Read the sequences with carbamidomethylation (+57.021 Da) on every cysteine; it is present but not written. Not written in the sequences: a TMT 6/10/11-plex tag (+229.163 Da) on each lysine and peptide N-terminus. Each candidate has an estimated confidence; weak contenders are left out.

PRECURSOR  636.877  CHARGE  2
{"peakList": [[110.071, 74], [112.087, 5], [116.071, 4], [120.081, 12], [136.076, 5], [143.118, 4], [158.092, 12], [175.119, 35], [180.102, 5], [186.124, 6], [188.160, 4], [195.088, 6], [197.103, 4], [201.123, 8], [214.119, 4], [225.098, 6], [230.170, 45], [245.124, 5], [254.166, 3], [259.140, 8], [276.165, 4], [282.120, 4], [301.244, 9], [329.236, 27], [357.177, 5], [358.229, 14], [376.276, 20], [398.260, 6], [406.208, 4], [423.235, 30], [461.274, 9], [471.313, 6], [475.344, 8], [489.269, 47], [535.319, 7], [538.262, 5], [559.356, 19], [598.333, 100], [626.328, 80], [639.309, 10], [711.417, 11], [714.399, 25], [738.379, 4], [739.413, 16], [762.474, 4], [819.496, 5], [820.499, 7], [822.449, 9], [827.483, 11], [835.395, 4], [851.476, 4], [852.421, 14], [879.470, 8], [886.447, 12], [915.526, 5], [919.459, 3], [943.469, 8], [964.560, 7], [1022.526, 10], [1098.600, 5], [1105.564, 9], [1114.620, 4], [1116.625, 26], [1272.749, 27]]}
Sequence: QIQDLLASR (prob. 90%)
Theoretical neutral mass: 1271.7400 Da | Matched intensity: 23% | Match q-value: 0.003 | Source protein: Transforming growth factor-beta receptor-associated protein 1 (TGFBRAP1, Q8WUH2) | Protein's organism: Homo sapiens | Stretches of unproven order: Q3-D4, L6-S8
Fragment ions: 112.087 [imm. R-NH3]; 158.092 [y1-NH3]; 175.119 [y1]; 230.170 [intact tag]; 245.124 [y2-NH3]; 358.229 [b1]; 471.313 [b2]; 559.356 [y5]; 714.399 [b4]; 827.483 [b5]; 915.526 [y8]; 1272.749 [parent]

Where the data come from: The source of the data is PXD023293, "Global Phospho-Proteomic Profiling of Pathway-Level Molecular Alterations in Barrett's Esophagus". Taxonomy: Homo sapiens. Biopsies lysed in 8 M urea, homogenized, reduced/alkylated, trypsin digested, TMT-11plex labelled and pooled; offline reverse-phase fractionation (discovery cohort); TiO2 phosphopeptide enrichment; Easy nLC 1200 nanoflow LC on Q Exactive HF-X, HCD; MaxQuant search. Experimental condition: material: esophageal biopsy; multiplexed: Barrett's esophagus, paired adjacent normal and non-Barrett's control biopsies. Protease: trypsin. Mass spectrometer: Q Exactive HF-X. These are deconvoluted peaks, so an ion of higher charge, the precursor included, can appear at its 1+ m/z.